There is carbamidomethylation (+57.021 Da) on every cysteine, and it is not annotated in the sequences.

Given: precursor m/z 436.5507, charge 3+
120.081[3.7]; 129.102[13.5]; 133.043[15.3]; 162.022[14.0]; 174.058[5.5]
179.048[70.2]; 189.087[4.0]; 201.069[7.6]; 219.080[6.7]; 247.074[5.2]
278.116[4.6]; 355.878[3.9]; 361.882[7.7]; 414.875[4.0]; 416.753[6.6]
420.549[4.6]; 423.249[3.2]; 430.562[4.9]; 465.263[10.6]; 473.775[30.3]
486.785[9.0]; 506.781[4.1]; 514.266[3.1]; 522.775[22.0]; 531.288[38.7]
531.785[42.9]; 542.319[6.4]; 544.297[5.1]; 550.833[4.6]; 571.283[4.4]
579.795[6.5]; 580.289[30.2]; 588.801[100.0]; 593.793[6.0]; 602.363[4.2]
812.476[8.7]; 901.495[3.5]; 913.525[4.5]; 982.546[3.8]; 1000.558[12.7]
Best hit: MDDTSRSIIRN 99%
Mods: none
Theoretical neutral mass: 1306.6299 Da
Precursor error: +0.2 ppm
Intensity explained: 56%
Bonds covered: 5 of 10
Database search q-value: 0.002
Protein match: Small ribosomal subunit protein eS28 (RPS28, P62857)
Protein positions: 35-45
Observed mass: 1306.630 Da
Assigned peaks: 602.363: y5 | 423.249: y7++ | 473.775: y8++ | 531.288: y9++ | 588.801: y10++ | 247.074: b2 | 465.263: y8-NH3++ | 522.775: y9-NH3++ | 579.795: y10-H2O++ | 580.289: y10-NH3++ | 219.080: a2 | 189.087: internal TS | 531.785: y9++ isotope

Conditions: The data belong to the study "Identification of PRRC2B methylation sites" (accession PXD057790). The material is from Homo sapiens. Sample conditions: strain: HEK 293T; extract: chymotrypsin digest. Proteolysis was carried out with chymotrypsin. The fragmentation method was HCD, and the measurements were made on Q Exactive.